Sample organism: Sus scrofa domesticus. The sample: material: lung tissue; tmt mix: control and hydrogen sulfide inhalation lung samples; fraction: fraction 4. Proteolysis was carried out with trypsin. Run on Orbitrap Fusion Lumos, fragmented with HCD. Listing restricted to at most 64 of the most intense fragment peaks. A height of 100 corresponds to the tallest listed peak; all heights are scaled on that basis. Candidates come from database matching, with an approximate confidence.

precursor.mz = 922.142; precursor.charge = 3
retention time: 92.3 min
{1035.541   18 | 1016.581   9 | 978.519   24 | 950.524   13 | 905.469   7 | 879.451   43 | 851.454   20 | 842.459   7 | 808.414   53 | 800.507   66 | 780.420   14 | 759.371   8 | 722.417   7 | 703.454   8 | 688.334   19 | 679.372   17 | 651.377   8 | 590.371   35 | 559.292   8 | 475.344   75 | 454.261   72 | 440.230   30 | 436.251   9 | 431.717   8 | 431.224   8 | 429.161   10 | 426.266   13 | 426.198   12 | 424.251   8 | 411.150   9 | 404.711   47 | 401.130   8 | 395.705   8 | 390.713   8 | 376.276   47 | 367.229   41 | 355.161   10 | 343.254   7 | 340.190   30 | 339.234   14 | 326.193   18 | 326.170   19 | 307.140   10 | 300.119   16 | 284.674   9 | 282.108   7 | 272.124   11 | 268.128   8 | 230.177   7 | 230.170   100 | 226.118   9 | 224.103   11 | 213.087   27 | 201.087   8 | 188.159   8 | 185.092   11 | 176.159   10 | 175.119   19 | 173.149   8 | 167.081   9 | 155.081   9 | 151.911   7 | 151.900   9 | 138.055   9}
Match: (tmt)-HSPQEAVGPSTPDSESEPLDVK(tmt)
Confidence: confident, 99%
Close rivals: none close
Mods: a TMT 6/10/11-plex tag on the N-terminus and a TMT 6/10/11-plex tag on K22; Elemental formula: C113[13C]8H192N28[15N]2O43; Share of listed intensity explained: 80%; Bonds covered: 13 of 21; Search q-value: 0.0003
Ions assigned: y1 376.276, y2 475.344, y3 590.371, y4 703.454, y5 800.507, y7 1016.581, b1 367.229, b2 454.261, b4 679.372, b4²⁺ 340.190, b5 808.414, b5²⁺ 404.711, b6 879.451, b6²⁺ 440.230, b7 978.519, b8 1035.541, b2-H2O 436.251, b5-H2O²⁺ 395.705, b6-H2O²⁺ 431.224, b6-NH3²⁺ 431.717, a1 339.234, a2 426.266, a4 651.377, a5 780.420, a6 851.454, a7 950.524, internal-GP 155.081, internal-SP-H2O 167.081, internal-SP 185.092, internal-EA 201.087, internal-PD 213.087, internal-PQ 226.118, internal-PDS-H2O 282.108, internal-PDS 300.119, internal-PLD 326.170, internal-PQE 355.161, internal-PQEA 426.198, internal-PDSE 429.161, whole tag 230.170